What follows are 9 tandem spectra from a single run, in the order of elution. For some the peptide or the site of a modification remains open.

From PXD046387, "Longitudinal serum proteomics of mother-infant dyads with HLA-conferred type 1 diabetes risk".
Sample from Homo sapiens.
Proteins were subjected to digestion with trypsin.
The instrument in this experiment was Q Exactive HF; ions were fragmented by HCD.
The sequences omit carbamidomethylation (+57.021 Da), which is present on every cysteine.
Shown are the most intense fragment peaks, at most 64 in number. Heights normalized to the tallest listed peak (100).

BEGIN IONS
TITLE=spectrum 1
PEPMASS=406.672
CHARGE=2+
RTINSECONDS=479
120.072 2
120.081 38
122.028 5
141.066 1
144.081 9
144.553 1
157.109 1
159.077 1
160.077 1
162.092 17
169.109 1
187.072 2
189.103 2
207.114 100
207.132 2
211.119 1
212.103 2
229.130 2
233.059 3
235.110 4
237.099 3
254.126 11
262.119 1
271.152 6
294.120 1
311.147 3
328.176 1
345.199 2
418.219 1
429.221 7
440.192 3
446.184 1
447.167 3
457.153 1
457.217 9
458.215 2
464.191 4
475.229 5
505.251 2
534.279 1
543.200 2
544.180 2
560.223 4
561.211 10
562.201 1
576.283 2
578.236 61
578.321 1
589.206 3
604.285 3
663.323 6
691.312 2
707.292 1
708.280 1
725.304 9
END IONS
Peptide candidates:
- SFGGQ(+0.98)CR, 85%
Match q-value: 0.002 | Protein: Complement component C7 (C7, P10643) | Species: Homo sapiens | Order not fixed by the main ion series: Q5-R7
Peak labels:
ion	m/z
y3	464.19
y5	578.24
y6	725.30
b2	235.11
y1-H2O	157.11
y3-H2O	446.18
y3-NH3	447.17
y5-NH3	561.21
y6-NH3	708.28
a2	207.11
GQ(+0.98)-CO internal	159.08
GQ(+0.98) internal	187.07
FGG internal	262.12
Imm-F	120.08

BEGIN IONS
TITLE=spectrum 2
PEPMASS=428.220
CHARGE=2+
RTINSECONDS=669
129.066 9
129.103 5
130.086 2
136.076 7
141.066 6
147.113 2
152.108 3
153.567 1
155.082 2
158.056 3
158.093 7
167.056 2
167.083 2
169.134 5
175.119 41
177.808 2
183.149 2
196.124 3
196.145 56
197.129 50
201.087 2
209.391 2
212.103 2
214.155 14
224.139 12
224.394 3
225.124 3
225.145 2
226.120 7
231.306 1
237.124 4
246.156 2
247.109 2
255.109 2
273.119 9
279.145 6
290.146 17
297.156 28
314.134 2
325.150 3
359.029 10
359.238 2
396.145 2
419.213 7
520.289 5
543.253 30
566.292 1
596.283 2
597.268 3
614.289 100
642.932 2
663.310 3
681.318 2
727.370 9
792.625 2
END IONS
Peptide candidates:
- QLAN(-17.03)GVDR, 70%
Peak labels:
ion	m/z
y1	175.12
y2	290.15
y5	543.25
y6	614.29
y7	727.37
b6	566.29
b7	681.32
y1-NH3	158.09
y2-NH3	273.12
y6-H2O	596.28
y6-NH3	597.27
b2-H2O	224.14
b2-NH3	225.12
b7-H2O	663.31
a2	214.16
parent-H2O++	419.21
AN(-17.03)GV internal	325.15

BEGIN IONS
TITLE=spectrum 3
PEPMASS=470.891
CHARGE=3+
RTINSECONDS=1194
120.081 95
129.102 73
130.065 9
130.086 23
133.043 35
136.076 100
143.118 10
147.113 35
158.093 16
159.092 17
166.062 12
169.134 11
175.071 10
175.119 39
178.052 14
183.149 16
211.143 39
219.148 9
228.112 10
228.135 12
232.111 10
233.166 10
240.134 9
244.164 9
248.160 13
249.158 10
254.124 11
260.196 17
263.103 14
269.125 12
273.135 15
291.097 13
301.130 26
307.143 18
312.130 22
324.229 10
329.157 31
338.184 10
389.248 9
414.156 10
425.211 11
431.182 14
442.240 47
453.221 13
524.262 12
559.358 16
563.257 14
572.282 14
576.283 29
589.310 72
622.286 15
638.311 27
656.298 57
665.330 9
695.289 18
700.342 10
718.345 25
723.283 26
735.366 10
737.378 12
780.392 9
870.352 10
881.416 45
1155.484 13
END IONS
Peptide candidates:
- VCNRYEFLN(-17.03)GR, 75%
Peak labels:
ion	m/z
y1	175.12
y3	329.16
y4	442.24
y5	589.31
y6	718.35
y7	881.42
y9++	576.28
y10++	656.30
y1-NH3	158.09
y3-NH3	312.13
y4-NH3	425.21
y5-NH3	572.28
y6-H2O	700.34
a2	232.11
CNR internal	431.18
NRYE internal	563.26
Imm-F	120.08
Imm-C(cam)	133.04
Imm-Y	136.08

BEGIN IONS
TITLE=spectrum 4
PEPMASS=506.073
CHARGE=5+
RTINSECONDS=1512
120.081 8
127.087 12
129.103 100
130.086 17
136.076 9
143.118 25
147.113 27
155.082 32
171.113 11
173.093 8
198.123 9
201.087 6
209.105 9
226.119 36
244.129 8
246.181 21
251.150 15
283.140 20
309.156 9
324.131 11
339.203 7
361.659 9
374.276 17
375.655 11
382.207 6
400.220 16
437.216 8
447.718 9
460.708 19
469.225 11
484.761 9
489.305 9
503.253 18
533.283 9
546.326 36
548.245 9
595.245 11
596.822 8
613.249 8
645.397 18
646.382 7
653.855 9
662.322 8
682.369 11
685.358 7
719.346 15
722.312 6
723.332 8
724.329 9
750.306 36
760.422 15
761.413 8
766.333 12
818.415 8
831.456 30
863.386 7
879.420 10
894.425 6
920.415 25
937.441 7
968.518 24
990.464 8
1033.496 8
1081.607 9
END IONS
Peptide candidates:
- (+43.01)-KAEEEHLGILGPQLHADVGDKVK, 85%
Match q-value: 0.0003 | Protein: Ceruloplasmin (CP, P00450) | Species: Homo sapiens | Order not fixed by the main ion series: K1-G8, P12-Q13
Peak labels:
ion	m/z
y1	147.11
y2	246.18
y3	374.28
y4	489.31
y5	546.33
y6	645.40
y7	760.42
y8	831.46
y9	968.52
y9++	484.76
y10	1081.61
y12++	653.86
y13++	682.37
b8	937.44
b8++	469.23
y1-H2O	129.10
y1-NH3	130.09
y11-NH3++	596.82
b2-NH3	226.12
b5-NH3	613.25
b6-NH3	750.31
b6-NH3++	375.66
b7-NH3	863.39
b8-NH3	920.42
b8-NH3++	460.71
b9-NH3	1033.50
GP-CO internal	127.09
LG-CO internal	143.12
GP internal	155.08
LG internal	171.11
AE-CO internal	173.09
AE internal	201.09
HA internal	209.11
DK internal	244.13
HL internal	251.15
GPQ internal	283.14
HAD internal	324.13
PQL internal	339.20
VGDK internal	400.22
EHLG internal	437.22

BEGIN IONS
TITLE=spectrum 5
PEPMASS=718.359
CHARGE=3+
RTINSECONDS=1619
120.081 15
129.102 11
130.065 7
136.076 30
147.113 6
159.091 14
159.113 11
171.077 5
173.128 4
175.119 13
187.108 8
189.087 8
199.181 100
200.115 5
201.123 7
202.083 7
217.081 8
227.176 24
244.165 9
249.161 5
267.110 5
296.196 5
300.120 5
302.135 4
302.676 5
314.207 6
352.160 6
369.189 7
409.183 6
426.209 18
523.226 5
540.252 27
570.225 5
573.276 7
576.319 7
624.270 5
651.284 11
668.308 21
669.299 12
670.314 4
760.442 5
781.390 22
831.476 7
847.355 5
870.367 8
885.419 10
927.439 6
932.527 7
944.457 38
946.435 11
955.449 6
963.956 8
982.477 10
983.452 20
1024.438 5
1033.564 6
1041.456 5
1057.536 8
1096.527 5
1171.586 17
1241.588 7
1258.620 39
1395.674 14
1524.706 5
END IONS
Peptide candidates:
- LISVDTEHSNIYLQNGPD(-18.01)R, 90%
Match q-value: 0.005 | Protein: Ceruloplasmin (CP, P00450) | Species: Homo sapiens | Order not fixed by the main ion series: V4-T6, P17-D18
Peak labels:
ion	m/z
y1	175.12
y3	369.19
y4	426.21
y5	540.25
y6	668.31
y7	781.39
y8	944.46
y9	1057.54
y10	1171.59
y11	1258.62
y12	1395.67
y13	1524.71
y17++	963.96
b2	227.18
b3	314.21
b9	982.48
b10	1096.53
y3-NH3	352.16
y4-NH3	409.18
y5-NH3	523.23
y6-NH3	651.28
y8-NH3	927.44
y11-NH3	1241.59
b3-H2O	296.20
a2	199.18
SV-CO internal	159.11
IS-CO internal	173.13
SV internal	187.11
DT-CO internal	189.09
IS internal	201.12
SN internal	202.08
DT internal	217.08
EH internal	267.11
SVD internal	302.14
Imm-Y	136.08

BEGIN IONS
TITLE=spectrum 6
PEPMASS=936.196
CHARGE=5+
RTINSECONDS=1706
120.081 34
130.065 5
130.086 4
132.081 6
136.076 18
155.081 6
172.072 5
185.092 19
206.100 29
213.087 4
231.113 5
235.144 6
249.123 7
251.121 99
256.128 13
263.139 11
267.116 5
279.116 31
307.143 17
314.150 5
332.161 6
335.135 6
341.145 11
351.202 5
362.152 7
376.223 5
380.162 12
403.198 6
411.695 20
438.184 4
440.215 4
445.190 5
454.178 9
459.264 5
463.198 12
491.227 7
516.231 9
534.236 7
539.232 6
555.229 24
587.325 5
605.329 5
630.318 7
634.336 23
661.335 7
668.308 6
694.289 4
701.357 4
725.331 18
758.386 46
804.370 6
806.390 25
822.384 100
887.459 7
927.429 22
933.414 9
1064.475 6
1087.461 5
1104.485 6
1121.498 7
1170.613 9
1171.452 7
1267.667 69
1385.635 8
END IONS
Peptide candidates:
- MFTTAPDQVDKEDEDFQESNKMHSMN(+0.98)GFMYGNQPGLTM(+15.99)CK isolated at M+1, 65%
- MFTTAPDQVDKEDEDFQESN(+0.98)KMHSMNGFMYGNQPGLTM(+15.99)CK isolated at M+1, 10%
Peak labels, assuming the first:
ion	m/z
y2	307.14
y3	454.18
y4	555.23
y5	668.31
y6	725.33
y7	822.38
y7++	411.70
y9	1064.48
y10	1121.50
b2	279.12
b3	380.16
y1-NH3	130.09
y4-CH4SO	491.23
y6-CH4SO	661.34
y7-CH4SO	758.39
y7-H2O	804.37
y8-NH3	933.41
y10-NH3	1104.49
b3-H2O	362.15
b4-H2O	463.20
b5-H2O	534.24
a2	251.12
PG internal	155.08
GN internal	172.07
PD-CO internal	185.09
PD internal	213.09
FT-H2O internal	231.11
FT internal	249.12
YGN internal	335.14
PDQ internal	341.15
PDQV internal	440.22
Imm-F	120.08
Imm-Y	136.08

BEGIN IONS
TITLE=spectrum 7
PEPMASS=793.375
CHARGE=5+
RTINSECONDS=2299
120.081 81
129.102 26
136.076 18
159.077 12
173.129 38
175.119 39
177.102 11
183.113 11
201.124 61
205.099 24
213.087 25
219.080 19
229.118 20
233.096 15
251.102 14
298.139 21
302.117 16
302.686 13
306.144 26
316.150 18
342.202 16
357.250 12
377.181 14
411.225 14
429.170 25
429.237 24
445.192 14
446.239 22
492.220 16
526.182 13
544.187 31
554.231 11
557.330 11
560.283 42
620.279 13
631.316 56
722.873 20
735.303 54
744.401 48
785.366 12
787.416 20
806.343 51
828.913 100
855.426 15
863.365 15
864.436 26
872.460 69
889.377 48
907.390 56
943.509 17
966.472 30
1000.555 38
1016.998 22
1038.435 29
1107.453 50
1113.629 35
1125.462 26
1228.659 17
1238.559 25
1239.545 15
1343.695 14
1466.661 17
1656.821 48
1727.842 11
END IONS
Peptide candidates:
- YRGDQDATMSILDISMMTGFAPDTDDLKQLANGVDR isolated at M+2, 99%
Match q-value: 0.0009 | Protein: Complement C3 (C3, P01024) | Species: Homo sapiens | Order not fixed by the main ion series: Y1-D4, L12-D13, I14-M17, G19-F20, P22-D23, G33-D35
Peak labels:
ion	m/z
y1	175.12
y4	446.24
y5	560.28
y6	631.32
y7	744.40
y8	872.46
y9	1000.56
y10	1113.63
y11	1228.66
y12	1343.70
y13++	722.87
y15	1656.82
y15++	828.91
y16	1727.84
y16++	864.44
y18++	966.47
y19++	1017.00
b4	492.22
b5	620.28
b6	735.30
b7	806.34
b8	907.39
b9	1038.44
b10	1125.46
b11	1238.56
b13	1466.66
y8-NH3	855.43
b8-H2O	889.38
b8-H2O++	445.19
b10-H2O	1107.45
b10-H2O++	554.23
TG internal	159.08
SI-CO internal	173.13
GF-CO internal	177.10
SI-H2O internal	183.11
SI internal	201.12
GF internal	205.10
PD internal	213.09
MS internal	219.08
LD internal	229.12
TM internal	233.10
DIS-H2O internal	298.14
TGF internal	306.14
DIS internal	316.15
ILD internal	342.20
TGFA internal	377.18
SILD internal	429.24
PDTDD internal	544.19
Imm-F	120.08
Imm-Y	136.08

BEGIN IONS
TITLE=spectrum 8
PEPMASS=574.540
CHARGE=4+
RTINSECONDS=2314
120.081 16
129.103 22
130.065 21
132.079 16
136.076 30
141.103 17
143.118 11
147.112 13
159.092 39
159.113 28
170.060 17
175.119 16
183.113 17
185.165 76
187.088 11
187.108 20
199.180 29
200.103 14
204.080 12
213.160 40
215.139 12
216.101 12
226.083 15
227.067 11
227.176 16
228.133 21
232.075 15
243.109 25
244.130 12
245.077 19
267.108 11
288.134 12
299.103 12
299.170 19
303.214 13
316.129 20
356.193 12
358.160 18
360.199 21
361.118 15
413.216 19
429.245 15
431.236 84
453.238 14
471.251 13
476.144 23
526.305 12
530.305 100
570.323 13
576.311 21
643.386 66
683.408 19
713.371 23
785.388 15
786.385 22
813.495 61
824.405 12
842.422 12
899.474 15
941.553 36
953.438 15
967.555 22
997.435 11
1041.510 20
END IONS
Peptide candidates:
- EDLIWELLNQAQEHFGKD(-18.01)K, 90%
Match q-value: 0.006 | Protein: Serotransferrin (TF, P02787) | Species: Homo sapiens | Order not fixed by the main ion series: E1-D2, I4-Q10, A11-Q12, G16-K17
Peak labels:
ion	m/z
y1	147.11
y2	244.13
y4	429.25
y5	576.31
y6	713.37
y7	842.42
y9	1041.51
b2	245.08
b3	358.16
y1-H2O	129.10
y7-H2O	824.41
y8-NH3	953.44
b2-H2O	227.07
b4-H2O	453.24
Imm-F	120.08
Imm-W	159.09

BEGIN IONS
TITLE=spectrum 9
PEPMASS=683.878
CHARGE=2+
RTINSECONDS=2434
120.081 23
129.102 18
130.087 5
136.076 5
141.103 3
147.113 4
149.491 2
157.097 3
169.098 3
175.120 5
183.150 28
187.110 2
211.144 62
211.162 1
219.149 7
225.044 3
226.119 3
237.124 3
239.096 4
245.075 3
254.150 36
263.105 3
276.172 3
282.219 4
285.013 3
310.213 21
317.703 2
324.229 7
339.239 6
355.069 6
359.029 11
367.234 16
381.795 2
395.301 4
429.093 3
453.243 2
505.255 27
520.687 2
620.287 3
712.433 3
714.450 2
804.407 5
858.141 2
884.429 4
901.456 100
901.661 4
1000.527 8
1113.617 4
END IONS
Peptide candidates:
- (+43.01)-LPLVPALDGCLR, 85%
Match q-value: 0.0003 | Protein: Sex hormone-binding globulin (SHBG, P04278) | Species: Homo sapiens | Order not fixed by the main ion series: A6-L7, G9-L11
Peak labels:
ion	m/z
y1	175.12
y4	505.26
y5	620.29
y7	804.41
y8	901.46
y9	1000.53
y10	1113.62
b1	157.10
b2	254.15
b3	367.23
y8-NH3	884.43
a1	129.10
a3	339.24
PA-CO internal	141.10
PA internal	169.10
PL-CO internal	183.15
PL internal	211.14
PLV internal	310.21